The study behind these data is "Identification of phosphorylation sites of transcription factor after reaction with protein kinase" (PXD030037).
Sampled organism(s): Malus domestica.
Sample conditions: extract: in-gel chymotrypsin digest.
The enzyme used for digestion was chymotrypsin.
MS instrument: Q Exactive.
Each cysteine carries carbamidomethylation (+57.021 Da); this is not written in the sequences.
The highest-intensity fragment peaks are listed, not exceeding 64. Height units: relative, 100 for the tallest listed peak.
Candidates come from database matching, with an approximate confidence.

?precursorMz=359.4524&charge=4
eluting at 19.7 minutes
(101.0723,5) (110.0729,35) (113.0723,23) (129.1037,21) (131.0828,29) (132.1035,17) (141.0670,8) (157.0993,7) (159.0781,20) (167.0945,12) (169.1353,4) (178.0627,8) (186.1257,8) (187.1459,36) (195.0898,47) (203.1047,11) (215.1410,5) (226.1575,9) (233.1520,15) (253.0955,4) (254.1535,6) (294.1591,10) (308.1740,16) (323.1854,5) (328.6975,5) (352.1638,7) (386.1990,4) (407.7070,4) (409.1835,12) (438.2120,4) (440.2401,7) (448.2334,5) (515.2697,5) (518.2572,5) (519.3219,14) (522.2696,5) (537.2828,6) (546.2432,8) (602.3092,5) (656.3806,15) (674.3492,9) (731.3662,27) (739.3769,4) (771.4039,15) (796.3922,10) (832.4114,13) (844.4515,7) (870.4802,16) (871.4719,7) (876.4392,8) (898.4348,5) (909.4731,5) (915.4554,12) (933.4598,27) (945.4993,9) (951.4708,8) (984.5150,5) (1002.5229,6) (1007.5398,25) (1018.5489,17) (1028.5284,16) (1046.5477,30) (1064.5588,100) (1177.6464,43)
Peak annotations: imm. H 110.07; a2 129.10; int. GT-CO 131.08; y1 132.10; int. GT-H2O 141.07; b2 157.10; int. GT 159.08; int. GH-CO 167.09; int. GK 186.13; int. GH 195.09; int. TT 203.10; y2-H2O 215.14; y2 233.15; int. DH 253.10; int. GHV 294.16; int. IGH 308.17; int. HGK 323.19; y6^2+ 328.70; int. HVD 352.16; int. DHGK 438.21; y5 519.32; y6 656.38; y7 771.40; y8 870.48; y9 1007.54; y10-H2O 1046.55; y10 1064.56; y11 1177.65
Best candidate: VGTIGHVDHGKTTL
Estimated confidence: 0.99
Mods: none; Molecular formula: C62H103N19O20; Precursor mass error: +12.4 ppm; Intensity explained: 61%; Neutral mass: 1433.780 Da